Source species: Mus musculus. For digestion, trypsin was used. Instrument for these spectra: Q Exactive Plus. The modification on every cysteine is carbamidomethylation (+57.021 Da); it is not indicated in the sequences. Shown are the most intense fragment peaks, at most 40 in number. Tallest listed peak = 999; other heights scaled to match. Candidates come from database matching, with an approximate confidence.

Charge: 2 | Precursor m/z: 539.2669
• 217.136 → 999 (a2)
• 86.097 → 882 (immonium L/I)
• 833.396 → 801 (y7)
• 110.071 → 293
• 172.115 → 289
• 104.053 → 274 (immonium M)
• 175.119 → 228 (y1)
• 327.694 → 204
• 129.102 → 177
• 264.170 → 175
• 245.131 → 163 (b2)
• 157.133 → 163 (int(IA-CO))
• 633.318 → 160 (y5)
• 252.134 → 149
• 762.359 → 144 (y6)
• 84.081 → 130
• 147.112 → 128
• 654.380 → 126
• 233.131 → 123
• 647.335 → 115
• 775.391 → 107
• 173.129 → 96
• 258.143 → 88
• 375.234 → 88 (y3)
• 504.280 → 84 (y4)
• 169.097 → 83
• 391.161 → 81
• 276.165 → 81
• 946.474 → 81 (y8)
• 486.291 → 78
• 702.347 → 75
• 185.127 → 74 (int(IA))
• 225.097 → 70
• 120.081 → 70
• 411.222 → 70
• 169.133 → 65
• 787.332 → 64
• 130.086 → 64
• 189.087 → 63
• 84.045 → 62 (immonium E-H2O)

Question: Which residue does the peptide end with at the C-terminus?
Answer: That is arginine (R).

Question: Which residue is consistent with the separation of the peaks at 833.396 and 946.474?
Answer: The spacing of 113.078 matches leucine or isoleucine (L/I), whose residue mass is 113.084.

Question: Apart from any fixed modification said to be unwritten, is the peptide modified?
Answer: Modifications to report: none.

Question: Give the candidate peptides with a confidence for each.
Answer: MIAEEESLR - secure, 99%

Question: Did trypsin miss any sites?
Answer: There are none.

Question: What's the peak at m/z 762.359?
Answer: The signal at m/z 762.359 corresponds to y6, namely the last 6 residues (EEESLR), charge 1+.